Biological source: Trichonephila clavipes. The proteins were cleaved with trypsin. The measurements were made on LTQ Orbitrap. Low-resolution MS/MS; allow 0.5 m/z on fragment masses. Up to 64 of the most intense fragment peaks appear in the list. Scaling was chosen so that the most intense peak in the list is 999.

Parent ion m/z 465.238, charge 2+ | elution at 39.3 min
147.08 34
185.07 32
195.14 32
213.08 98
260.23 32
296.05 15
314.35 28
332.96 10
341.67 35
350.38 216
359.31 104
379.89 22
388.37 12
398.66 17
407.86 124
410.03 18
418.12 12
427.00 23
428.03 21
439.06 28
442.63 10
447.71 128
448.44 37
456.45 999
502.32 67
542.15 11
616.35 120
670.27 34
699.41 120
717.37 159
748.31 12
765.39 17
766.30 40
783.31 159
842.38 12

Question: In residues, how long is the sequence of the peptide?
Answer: Length: 8 residues.

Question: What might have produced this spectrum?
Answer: DPTNNQIK
ID confidence: 99%

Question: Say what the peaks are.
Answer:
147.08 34 y1
185.07 32 a2
195.14 32 b2-H2O
213.08 98 b2
260.23 32 y2
296.05 15 ?
314.35 28 ?
332.96 10 ?
341.67 35 ?
350.38 216 y6-H2O++
359.31 104 y6++
379.89 22 ?
388.37 12 ?
398.66 17 ?
407.86 124 y7++
410.03 18 ?
418.12 12 ?
427.00 23 ?
428.03 21 ?
439.06 28 ?
442.63 10 ?
447.71 128 ?
448.44 37 ?
456.45 999 prec-H2O++
502.32 67 y4
542.15 11 ?
616.35 120 y5
670.27 34 b6
699.41 120 y6-H2O
717.37 159 y6
748.31 12 ?
765.39 17 b7-H2O
766.30 40 b7-NH3
783.31 159 b7
842.38 12 ?

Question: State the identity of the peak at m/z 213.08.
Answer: m/z: 213.08 | Ion: b2 | Description: the first 2 residues (DP), charge 1+